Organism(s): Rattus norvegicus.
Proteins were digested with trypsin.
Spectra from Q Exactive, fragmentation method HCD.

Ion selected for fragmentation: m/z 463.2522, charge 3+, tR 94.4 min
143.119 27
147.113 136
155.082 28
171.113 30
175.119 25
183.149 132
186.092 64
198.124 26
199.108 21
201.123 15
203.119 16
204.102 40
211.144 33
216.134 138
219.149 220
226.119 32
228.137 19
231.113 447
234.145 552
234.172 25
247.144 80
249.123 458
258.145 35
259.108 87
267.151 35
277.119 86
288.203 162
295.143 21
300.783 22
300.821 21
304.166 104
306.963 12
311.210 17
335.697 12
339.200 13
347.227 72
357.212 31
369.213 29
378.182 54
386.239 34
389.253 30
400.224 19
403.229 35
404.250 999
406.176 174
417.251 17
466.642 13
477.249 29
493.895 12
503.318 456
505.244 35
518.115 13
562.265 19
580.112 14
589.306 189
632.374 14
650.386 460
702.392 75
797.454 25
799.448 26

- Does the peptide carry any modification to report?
  None.

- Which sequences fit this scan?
  FTGREFFVGLSK
Probability: 0.99
Other candidates: -

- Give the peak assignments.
  * 404.25 = y4
* 234.15 = y2
* 650.39 = y6
* 249.12 = b2
* 503.32 = y5
* 231.11 = b2-H2O
* 219.15 = internal FV-CO
* 216.13 = y2-H2O
* 147.11 = y1
* 304.17 = internal FVG
* 259.11 = internal EF-H2O
* 277.12 = internal EF
* 247.14 = internal FV
* 347.23 = y3
* 258.15 = internal GLS
* 267.15 = internal FF-CO
* 386.24 = y4-H2O
* 357.21 = internal VGLS
* 171.11 = internal GL
* 143.12 = internal GL-CO
* 797.45 = y7
* 295.14 = internal FF
* 417.25 = internal FVGL
* 201.12 = internal LS
* 632.37 = y6-H2O